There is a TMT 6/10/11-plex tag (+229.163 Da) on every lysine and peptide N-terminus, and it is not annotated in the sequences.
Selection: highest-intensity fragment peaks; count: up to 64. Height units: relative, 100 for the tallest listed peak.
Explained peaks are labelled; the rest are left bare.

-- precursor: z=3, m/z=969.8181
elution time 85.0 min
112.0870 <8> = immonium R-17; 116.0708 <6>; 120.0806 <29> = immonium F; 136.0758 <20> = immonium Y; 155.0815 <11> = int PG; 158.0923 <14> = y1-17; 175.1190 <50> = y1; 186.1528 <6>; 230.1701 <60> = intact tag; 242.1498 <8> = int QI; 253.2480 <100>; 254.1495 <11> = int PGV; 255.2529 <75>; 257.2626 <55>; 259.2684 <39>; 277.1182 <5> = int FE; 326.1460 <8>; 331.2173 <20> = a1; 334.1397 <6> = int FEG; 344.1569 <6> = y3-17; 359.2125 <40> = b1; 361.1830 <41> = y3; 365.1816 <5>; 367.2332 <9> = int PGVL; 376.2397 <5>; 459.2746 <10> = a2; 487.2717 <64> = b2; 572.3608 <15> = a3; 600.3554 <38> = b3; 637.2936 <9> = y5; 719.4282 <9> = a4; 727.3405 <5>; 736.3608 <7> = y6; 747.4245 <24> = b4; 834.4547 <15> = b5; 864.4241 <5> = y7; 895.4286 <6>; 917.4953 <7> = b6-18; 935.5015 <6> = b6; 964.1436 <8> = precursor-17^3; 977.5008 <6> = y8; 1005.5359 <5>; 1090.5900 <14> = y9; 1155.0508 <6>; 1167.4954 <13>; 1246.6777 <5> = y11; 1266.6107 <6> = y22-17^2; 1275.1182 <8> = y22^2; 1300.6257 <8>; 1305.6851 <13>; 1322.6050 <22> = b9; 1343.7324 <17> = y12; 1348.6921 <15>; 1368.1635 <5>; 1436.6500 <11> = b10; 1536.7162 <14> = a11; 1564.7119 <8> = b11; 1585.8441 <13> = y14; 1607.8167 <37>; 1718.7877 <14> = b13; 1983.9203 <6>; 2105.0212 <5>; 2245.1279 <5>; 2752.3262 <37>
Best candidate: EQIFSTYSDNQPGVLIQVFEGER, carrying a sodium ion in place of a proton (+21.982 Da) at an undetermined site (fairly high)
Observed mass: 2906.432 Da

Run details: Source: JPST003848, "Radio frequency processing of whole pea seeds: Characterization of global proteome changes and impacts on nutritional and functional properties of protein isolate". The sample originates from Lathyrus oleraceus subsp. oleraceus. Experimental condition: material: seed protein isolate. The proteins had been digested by trypsin. The measurements were made on Q Exactive.